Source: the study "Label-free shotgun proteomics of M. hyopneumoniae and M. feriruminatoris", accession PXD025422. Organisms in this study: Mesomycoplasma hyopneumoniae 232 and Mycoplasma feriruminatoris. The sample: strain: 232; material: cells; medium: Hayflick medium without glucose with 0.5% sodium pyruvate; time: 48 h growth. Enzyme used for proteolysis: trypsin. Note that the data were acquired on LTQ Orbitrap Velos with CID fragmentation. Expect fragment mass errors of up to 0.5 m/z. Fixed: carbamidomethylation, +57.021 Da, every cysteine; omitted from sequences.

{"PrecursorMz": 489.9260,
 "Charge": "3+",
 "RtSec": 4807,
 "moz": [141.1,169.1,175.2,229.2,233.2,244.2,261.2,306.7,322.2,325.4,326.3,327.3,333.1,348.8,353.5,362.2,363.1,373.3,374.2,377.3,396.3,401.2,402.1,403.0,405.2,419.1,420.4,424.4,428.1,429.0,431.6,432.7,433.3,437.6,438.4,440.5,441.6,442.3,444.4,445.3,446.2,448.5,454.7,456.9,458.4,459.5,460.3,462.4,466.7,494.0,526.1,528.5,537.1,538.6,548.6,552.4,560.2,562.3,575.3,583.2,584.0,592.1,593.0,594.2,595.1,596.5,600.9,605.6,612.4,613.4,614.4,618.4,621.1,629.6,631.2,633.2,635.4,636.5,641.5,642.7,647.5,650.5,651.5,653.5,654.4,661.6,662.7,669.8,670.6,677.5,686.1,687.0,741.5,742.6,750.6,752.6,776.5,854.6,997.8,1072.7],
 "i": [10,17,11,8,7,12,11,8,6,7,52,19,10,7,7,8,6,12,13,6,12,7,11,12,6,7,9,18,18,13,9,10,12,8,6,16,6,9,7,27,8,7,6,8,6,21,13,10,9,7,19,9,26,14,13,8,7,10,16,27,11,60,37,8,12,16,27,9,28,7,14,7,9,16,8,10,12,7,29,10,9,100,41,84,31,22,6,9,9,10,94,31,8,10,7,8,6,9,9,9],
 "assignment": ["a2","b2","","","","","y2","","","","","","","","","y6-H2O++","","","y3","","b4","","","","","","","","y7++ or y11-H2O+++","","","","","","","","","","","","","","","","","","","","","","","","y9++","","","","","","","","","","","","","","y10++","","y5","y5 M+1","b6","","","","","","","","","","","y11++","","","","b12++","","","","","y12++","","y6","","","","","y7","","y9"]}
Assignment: PAVQSMIEHTLNK
Confidence: secure
Other candidates: n/a
Chemical formula: C63H106N18O20S
Intensity explained: 28%
Bonds covered: 10 of 12
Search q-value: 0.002
Protein's organism: Mesomycoplasma hyopneumoniae
Termini: one end was not made by the enzyme
Residues whose order the peaks leave open: S5-M6, H9-T10